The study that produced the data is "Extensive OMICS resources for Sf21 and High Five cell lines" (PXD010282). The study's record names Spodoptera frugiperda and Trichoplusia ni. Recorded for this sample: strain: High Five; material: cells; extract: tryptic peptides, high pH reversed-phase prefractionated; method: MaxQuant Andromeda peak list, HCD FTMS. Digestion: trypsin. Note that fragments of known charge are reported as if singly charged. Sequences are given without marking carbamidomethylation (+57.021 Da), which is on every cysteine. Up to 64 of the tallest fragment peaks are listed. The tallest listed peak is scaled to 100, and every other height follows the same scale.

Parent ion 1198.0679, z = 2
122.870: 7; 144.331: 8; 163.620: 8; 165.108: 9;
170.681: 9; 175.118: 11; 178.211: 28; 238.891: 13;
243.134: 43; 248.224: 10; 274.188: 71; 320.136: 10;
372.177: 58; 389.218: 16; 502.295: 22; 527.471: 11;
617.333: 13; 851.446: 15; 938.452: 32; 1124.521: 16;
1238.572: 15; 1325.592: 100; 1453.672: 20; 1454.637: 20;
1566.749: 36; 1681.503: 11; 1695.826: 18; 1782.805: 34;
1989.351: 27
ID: IEEIQSELQSNADSYADIDVR
ID confidence: 99%
PTMs: none; Molecular formula: C100H159N27O41; Mass error: +1.1 ppm; Explained intensity: 71%; Taxon: Trichoplusia ni; Order not fixed by the main ion series: I1-E2, I4-Q5, S6-E7, A12-D13, S14-A16
Ions assigned:
175.118: y1
274.188: y2
389.218: y3
502.295: y4
617.333: y5
938.452: y8
1124.521: y10
1238.572: y11
1325.592: y12
1453.672: y13
1566.749: y14
1782.805: y16
243.134: b2
372.177: b3